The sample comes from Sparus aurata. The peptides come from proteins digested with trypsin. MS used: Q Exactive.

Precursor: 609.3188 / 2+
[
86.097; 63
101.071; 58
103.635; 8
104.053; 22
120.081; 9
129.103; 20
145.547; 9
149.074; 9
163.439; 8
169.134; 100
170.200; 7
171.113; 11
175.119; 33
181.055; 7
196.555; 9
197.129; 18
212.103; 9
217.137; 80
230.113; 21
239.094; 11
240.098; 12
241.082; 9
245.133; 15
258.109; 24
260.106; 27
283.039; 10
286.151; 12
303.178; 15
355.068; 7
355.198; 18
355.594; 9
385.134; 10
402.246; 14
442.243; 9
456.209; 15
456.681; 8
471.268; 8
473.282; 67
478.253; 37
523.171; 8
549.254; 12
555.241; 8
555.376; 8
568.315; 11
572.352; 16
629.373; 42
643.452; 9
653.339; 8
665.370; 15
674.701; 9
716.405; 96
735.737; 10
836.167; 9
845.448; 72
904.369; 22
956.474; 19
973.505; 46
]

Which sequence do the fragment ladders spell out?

The uncharged mass of the precursor at m/z 609.3188 (2+) is 1216.623 Da.

y series, read from the C-terminus, beginning at water plus a proton (19.018):
y1 175.119: +156.101 = R
y2 303.178: +128.059 = Q
y3 402.246: +99.068 = V
y4 473.282: +71.036 = A
y5 572.352: +99.070 = V
y6 629.373: +57.021 = G
y7 716.405: +87.032 = S
y8 845.448: +129.043 = E
y9 973.505: +128.057 = Q
Whole peptide (MH+) minus the last y ion: 244.13 = a gap, perhaps F + P, or L/I + M

Reading, N- to C-terminus: [gap 244.13]QESGVAVQR (unresolved stretches are given as masses).

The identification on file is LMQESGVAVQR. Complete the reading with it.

LM weighs 244.125, for the gap of 244.13.
Total: 1216.623 Da calculated, 1216.623 Da from the precursor.

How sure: confident
What each peak is:
m/z 716.405: y7
m/z 217.137: a2
m/z 845.448: y8
m/z 473.282: y4
m/z 86.097: imm(L/I)
m/z 101.071: imm(Q)
m/z 973.505: y9
m/z 629.373: y6
m/z 478.253: y9-H2O 2+
m/z 175.119: y1
m/z 260.106: internal MQ
m/z 258.109: internal QE
m/z 104.053: imm(M)
m/z 230.113: internal QE-CO
m/z 956.474: y9-NH3
m/z 572.352: y5
m/z 245.133: b2
m/z 303.178: y2
m/z 402.246: y3
m/z 240.098: internal QE-H2O
m/z 286.151: y2-NH3
m/z 171.113: internal VA